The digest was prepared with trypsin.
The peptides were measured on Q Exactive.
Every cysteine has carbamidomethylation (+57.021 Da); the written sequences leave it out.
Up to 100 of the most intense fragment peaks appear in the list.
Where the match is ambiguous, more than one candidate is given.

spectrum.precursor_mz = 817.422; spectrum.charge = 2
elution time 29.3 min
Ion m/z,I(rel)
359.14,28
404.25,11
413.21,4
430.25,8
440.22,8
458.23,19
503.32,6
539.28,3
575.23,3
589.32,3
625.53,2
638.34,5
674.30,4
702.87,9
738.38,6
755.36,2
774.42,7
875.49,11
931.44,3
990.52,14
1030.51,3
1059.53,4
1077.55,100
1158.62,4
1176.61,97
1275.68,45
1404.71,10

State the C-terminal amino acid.
Lysine, symbol K.

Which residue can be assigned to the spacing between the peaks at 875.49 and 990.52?
The step is 115.03; aspartate (D) has residue mass 115.03 and matches it.

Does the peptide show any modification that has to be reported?
No modifications to list.

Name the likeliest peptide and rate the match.
1. SAAEVVSDTAEAVKEK [0.99]

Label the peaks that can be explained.
1077.55 y10, 1176.61 y11, 1275.68 y12, 458.23 b5, 990.52 y9, 875.49 y8, 404.25 y3, 1404.71 y13, 702.87 y13^2, 440.22 b5-H2O, 774.42 y7, 503.32 y4, 738.38 y14^2, 638.34 y12^2, 1158.62 y11-H2O, 1059.53 y10-H2O, 539.28 y10^2, 931.44 b10